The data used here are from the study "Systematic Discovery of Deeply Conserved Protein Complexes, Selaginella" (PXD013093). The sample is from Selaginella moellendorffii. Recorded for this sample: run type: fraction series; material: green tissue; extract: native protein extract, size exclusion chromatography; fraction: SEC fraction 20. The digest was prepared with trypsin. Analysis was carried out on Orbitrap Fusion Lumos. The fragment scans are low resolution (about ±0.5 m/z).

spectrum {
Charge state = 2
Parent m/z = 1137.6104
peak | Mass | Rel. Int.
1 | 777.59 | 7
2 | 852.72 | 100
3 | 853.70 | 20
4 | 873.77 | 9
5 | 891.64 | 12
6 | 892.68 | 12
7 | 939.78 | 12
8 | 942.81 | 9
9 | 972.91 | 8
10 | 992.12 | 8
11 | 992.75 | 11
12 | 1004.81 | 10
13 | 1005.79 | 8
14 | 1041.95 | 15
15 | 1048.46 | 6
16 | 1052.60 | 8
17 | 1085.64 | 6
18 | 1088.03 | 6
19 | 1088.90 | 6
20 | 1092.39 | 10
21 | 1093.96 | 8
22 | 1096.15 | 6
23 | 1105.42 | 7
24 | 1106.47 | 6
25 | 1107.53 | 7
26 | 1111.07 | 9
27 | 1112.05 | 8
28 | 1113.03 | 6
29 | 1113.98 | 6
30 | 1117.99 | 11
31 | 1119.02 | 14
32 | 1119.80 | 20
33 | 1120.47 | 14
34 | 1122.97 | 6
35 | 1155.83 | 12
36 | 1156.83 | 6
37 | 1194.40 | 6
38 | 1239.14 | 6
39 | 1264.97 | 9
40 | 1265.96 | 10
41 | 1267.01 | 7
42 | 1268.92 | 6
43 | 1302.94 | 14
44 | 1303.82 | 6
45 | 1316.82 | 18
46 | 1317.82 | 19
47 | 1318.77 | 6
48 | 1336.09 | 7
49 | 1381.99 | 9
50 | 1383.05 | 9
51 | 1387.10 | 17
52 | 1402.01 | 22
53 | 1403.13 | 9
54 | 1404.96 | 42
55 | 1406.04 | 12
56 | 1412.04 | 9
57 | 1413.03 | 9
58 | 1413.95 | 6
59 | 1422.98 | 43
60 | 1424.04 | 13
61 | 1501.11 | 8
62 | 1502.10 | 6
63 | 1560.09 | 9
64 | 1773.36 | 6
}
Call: VYGIIDLVVM(+15.99)DTSPPRPIVSS, probability 99%
Modifications: oxidation on M10
Formula: C102H168N24O32S
Calculated mass: 2273.1977 Da
Share of listed intensity explained: 51%
Cleavages seen: 7 of 20
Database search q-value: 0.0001
Order taken from the database: V1-L7, D11-T12, P14-V19
Assignments: 852.72 (y8); 853.70 (y8+i); 873.77 (b8); 939.78 (y9); 972.91 (b9); 1041.95 (b19(2+)); 1119.80 (b10); 1155.83 (y11); 1156.83 (y11+i); 1302.94 (y12); 1303.82 (y12+i); 1317.82 (b12-H2O); 1318.77 (b12-H2O+i); 1402.01 (y13); 1403.13 (y13+i); 1404.96 (b13-H2O); 1406.04 (b13-H2O+i); 1422.98 (b13); 1424.04 (b13+i); 1501.11 (y14)